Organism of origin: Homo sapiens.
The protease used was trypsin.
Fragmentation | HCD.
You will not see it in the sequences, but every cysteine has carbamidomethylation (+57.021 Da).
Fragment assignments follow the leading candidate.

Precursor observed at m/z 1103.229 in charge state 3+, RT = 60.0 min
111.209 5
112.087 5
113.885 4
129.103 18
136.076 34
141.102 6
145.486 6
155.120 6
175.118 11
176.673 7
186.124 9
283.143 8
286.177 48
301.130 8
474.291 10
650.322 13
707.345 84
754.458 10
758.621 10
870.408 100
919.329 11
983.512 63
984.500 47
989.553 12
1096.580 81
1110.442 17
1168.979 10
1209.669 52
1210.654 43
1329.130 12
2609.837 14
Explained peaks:
870.408 → y8
707.345 → y7
1096.580 → y10
983.512 → y9
1209.669 → y11
1210.654 → b21-H2O++
136.076 → imm(Y)
1110.442 → b9
650.322 → y6
175.118 → y1
186.124 → int. GK
301.130 → int. YH
112.087 → imm(R-NH3)
Candidates, best first:
- GEMTDLYHYIISYIVDGKIIIYGPAYSGR [90%]
Calculated mass: 3306.6635 Da
Precursor neutral mass: 3306.665 Da